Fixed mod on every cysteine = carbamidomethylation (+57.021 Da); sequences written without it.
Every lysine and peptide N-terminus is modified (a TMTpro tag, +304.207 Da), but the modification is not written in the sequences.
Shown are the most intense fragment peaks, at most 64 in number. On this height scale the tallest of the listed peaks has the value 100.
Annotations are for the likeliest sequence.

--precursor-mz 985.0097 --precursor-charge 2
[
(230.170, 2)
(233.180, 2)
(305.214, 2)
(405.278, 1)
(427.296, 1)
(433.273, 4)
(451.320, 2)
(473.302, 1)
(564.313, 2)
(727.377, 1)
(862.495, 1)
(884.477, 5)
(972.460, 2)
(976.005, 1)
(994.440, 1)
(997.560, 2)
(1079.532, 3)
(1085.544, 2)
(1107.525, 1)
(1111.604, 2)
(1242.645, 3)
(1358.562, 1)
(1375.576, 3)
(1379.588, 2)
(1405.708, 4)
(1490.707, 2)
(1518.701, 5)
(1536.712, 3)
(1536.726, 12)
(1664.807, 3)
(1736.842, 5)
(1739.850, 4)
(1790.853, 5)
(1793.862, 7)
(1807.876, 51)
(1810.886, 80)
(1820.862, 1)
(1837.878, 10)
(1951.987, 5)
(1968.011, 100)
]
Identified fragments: 451.320 y1 | 884.477 y5 | 997.560 y6 | 1111.604 y7 | 1242.645 y8 | 1405.708 y9 | 433.273 b1 | 564.313 b2 | 727.377 b3 | 972.460 b5 | 1085.544 b6 | 1518.701 b10 | 405.278 a1 | 1490.707 a10 | 976.005 precursor-H2O++ | 305.214 tag ion
Assignment: QMYMNLPQGEK with a sodium ion in place of a proton (+21.982 Da); the site is not settled (prob. 40%)
Observed mass: 1968.005 Da

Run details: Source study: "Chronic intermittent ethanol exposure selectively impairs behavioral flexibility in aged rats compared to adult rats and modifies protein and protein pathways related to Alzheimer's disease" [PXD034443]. Biological source: Rattus norvegicus. Recorded for this sample: material: hippocampus; time: aged (70 weeks old at start); tmt mix: ethanol gavage and water gavage rats; fraction: 8. The sample was digested using trypsin. The spectra were recorded on Q Exactive HF.